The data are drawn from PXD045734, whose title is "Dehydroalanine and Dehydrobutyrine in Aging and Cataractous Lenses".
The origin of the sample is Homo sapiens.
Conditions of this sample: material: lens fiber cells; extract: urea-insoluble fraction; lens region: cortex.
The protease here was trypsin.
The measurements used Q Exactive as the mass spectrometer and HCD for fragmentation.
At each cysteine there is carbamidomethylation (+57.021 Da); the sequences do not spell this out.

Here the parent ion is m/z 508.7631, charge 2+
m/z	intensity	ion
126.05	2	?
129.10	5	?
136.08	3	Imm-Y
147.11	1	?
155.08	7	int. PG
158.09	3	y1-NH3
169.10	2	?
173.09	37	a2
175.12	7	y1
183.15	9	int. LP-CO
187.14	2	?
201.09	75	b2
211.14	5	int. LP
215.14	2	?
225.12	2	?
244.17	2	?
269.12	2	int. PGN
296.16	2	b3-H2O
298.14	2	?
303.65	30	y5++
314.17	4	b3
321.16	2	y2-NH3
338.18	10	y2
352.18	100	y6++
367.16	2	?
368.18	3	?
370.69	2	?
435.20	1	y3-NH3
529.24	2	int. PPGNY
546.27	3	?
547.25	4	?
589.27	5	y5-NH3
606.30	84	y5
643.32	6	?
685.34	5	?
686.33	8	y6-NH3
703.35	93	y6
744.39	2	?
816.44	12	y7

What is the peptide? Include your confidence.
AELPPGNYR [99%]

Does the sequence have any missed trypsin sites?
Zero.

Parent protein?
Beta-crystallin B1 (CRYBB1, P53674), residues 52 to 60.

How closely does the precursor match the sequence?
Theory gives m/z 508.7616; the error is then +2.9 ppm.

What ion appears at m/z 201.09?
m/z 201.09 is b2: the first 2 residues (AE), charge 1+.